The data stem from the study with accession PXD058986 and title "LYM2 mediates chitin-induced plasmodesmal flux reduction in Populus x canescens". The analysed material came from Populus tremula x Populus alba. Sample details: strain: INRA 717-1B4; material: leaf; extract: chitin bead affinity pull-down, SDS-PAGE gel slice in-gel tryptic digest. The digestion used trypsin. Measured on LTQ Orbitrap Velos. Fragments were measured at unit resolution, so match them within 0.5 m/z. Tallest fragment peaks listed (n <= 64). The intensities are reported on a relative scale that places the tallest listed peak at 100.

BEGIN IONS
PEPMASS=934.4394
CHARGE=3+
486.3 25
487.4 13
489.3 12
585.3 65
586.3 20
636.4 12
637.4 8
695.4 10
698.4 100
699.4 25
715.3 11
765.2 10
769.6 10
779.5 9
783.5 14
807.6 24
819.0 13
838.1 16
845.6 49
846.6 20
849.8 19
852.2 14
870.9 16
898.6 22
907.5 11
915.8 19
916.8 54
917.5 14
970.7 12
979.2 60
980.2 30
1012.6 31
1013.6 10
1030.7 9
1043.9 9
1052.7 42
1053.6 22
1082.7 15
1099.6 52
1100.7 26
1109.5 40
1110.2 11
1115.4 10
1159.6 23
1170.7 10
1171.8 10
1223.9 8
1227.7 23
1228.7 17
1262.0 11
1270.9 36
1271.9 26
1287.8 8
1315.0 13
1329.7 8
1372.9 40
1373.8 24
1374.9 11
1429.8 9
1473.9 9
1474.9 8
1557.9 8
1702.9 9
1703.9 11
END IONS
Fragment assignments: 489.3 (y4), 636.4 (y5), 783.5 (y6), 898.6 (y7), 1012.6 (y8), 1099.6 (y9), 1170.7 (y10), 1227.7 (y11), 1429.8 (y13), 715.3 (y13 2+), 765.2 (y14 2+), 979.2 (y18 2+), 1052.7 (y19 2+), 1109.5 (y20 2+), 1287.8 (y23 2+), 486.3 (b4), 585.3 (b5), 698.4 (b6), 845.6 (b7), 1030.7 (b9), 1159.6 (b10), 1372.9 (b12), 1473.9 (b13), 1702.9 (b16), 852.2 (b16 2+), 1270.9 (b23 2+), 1557.9 (b14-NH3), 807.6 (b15-H2O 2+), 1262.0 (b23-H2O 2+), 586.3 (b5 isotope), 699.4 (b6 isotope), 846.6 (b7 isotope), 1013.6 (y8 isotope), 1100.7 (y9 isotope), 1228.7 (y11 isotope), 1373.8 (b12 isotope), 1474.9 (b13 isotope), 1703.9 (b16 isotope)
ID: (cam)-VAEEVIFGQENVTTGASNDFM(ox)QVSR [70%]
Neutral mass: 2800.296 Da